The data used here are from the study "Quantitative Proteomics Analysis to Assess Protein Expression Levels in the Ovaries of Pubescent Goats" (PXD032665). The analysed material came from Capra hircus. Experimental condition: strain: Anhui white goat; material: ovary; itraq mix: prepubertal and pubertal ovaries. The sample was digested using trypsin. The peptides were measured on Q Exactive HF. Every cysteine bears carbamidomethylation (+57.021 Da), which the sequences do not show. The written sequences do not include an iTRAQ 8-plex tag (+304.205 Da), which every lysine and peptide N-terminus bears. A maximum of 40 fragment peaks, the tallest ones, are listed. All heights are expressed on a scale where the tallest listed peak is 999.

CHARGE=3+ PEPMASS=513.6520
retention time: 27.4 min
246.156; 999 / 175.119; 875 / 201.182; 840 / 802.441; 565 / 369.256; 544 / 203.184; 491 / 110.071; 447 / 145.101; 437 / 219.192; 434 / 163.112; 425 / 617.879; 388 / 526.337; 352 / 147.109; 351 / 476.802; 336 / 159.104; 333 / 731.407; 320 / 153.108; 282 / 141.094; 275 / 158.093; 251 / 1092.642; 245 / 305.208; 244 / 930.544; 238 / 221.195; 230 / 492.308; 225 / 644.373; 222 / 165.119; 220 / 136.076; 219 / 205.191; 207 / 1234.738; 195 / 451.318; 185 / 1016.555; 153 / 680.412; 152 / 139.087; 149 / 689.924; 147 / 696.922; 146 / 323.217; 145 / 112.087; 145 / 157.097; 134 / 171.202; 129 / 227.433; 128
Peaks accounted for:
175.119 → y1
246.156 → y2
644.373 → y6
731.407 → y7
802.441 → y8
369.256 → b1 2+
476.802 → b4 2+
526.337 → b5 2+
158.093 → y1-NH3
112.087 → immonium R-NH3
Possible identities:
  KASGVLEAR	0.99
Modified residues: only the fixed ones | Elemental formula: C53[13C]14H119N19[15N]2O19 | Matched intensity: 36% | Cleavages seen: 7 of 8 | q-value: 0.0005 | Measured neutral mass: 1537.934 Da | Residues the ladder does not order: L6-E7